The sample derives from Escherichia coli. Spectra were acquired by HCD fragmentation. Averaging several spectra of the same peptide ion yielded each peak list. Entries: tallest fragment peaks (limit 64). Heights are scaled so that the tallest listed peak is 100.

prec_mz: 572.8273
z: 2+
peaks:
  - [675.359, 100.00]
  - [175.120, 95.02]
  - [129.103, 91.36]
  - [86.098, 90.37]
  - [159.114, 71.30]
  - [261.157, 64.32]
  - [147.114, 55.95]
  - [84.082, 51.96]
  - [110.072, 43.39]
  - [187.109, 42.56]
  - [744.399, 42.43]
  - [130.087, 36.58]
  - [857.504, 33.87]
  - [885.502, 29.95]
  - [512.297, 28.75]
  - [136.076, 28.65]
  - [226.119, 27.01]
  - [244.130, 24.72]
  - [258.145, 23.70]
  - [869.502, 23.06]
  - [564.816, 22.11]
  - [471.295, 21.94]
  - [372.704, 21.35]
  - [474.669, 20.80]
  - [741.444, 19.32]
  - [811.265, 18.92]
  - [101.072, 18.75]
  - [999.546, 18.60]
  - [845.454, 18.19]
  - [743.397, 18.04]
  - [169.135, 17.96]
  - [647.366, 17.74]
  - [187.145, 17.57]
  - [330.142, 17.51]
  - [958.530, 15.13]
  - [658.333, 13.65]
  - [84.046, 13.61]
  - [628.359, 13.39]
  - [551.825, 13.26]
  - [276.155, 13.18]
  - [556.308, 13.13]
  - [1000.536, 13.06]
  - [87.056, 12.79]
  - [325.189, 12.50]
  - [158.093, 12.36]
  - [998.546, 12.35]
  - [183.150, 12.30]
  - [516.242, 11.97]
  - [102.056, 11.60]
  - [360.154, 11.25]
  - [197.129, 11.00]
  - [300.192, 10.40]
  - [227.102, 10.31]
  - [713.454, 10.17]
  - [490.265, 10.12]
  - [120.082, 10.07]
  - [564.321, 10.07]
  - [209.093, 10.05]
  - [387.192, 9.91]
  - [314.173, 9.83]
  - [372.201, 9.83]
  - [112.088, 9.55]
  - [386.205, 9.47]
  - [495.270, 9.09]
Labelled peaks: {"84.046": "immonium E-H2O", "84.082": "immonium K-NH3", "86.098": "immonium L/I", "101.072": "immonium Q", "102.056": "immonium E", "112.088": "immonium R-NH3", "129.103": "y1-H2O", "130.087": "y1-NH3", "147.114": "y1", "258.145": "y2-H2O", "276.155": "y2", "386.205": "y3-H2O", "387.192": "y3-NH3", "564.321": "parent-NH3 2+", "628.359": "b5", "713.454": "a6", "741.444": "b6", "869.502": "b7", "998.546": "b8"}
First choice: WRALTLQEK (prob. 0.99)
Modified residues: none | Calculated mass: 1143.6400 Da | Matched intensity: 32% | Protein: Outer membrane protein TolC (tolC, P02930) | Protein positions: 103-111